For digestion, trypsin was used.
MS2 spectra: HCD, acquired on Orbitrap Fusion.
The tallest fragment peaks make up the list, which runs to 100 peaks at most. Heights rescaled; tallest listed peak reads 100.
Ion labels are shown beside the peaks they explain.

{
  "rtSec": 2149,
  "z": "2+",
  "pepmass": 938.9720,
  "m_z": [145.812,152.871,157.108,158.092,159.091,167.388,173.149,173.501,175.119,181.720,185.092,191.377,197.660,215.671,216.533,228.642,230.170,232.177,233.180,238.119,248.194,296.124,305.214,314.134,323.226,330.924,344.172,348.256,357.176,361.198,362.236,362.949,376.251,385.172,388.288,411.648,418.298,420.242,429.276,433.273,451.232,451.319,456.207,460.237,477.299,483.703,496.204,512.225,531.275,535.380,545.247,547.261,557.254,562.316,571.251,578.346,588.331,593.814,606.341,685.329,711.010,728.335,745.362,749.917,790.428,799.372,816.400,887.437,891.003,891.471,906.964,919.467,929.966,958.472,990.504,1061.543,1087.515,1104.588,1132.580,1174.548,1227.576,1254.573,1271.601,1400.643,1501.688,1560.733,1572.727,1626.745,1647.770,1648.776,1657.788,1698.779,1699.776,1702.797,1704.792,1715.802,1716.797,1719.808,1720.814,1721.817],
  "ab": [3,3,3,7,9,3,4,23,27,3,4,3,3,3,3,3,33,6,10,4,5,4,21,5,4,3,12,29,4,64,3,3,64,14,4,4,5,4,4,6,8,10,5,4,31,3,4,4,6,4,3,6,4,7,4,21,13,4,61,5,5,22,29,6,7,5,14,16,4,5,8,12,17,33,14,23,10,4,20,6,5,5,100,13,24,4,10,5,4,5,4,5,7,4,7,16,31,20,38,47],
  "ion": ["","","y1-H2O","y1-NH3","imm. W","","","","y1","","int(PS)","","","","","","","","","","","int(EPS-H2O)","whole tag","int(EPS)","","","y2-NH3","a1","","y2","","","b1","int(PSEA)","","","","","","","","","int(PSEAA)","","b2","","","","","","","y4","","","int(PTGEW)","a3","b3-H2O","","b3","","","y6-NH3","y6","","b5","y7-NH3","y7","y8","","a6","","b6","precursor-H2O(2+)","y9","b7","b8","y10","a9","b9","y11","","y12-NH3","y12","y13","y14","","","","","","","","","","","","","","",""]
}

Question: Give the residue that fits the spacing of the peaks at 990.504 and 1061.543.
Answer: Here the gap is 71.039, a match for alanine (A) with its residue mass of 71.037.

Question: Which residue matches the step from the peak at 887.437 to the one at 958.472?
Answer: The observed gap, 71.035, agrees with the residue mass of alanine (A), 71.037.

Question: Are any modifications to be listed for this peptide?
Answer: Yes, specifically a TMTpro tag on the N-terminus.

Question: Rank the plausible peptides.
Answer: (+304.21)-ATEPSEAAAPTGEWR 99%